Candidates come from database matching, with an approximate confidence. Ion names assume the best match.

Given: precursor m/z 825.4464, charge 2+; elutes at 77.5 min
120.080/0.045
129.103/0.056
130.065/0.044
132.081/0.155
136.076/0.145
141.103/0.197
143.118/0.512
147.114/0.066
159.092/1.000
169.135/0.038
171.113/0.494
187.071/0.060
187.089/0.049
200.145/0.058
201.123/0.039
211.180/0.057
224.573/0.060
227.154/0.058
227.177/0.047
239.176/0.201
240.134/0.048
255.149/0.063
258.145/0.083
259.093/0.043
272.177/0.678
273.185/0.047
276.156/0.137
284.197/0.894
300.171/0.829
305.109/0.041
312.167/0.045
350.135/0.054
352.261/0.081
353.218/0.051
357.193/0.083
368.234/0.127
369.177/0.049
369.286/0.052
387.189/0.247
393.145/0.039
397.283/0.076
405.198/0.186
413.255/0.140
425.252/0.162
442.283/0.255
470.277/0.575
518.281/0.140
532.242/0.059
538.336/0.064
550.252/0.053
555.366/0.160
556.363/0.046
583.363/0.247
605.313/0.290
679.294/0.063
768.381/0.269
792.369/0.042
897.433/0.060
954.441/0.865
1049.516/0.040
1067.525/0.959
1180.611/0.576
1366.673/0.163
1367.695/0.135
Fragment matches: y1 +K = 147.114 | y2 +E = 276.156 | y3 +E = 405.198 | y4 +L = 518.281 | y5 +S = 605.313 | y6 +Y = 768.381 | y7 +E = 897.433 | y8 +G = 954.441 | y9 +I = 1067.525 | y10 +I = 1180.611 | y11 +W = 1366.673 | b2 +GI = 171.113 | b3 +L = 284.197 | b4 +W = 470.277 | b5 +I = 583.363 | y1-H2O = 129.103 | y2-H2O = 258.145 | y3-H2O = 387.189 | y9-H2O = 1049.516 | a2 = 143.118 | a4 = 442.283 | a5 = 555.366 | internal GE = 187.071 | internal SL = 201.123 | internal IL = 227.177 | internal EE = 259.093 | internal LW-CO = 272.177 | internal LW = 300.171 | internal GEY = 350.135 | internal ILW = 413.255 | imm Y = 136.076 | imm W = 159.092
Peptide: GILWIIGEYSLEEK (99%)
Elemental formula: C78H120N16O23
Monoisotopic mass: 1648.8712 Da
Share of listed intensity explained: 81%
Source protein: Coatomer subunit beta (SMACR_07343, A0A8S8ZH61)
Position in protein: 453-466
Species: Sordaria macrospora
Residues whose order the peaks leave open: G1-I2

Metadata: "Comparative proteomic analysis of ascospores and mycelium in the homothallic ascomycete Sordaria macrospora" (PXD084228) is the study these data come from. Source species: Sordaria macrospora. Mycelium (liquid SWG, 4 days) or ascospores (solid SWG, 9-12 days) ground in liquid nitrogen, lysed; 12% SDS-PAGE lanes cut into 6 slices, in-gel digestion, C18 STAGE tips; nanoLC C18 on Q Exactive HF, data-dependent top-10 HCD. Proteolysis: trypsin. The measurements used Q Exactive HF as the mass spectrometer and HCD for fragmentation.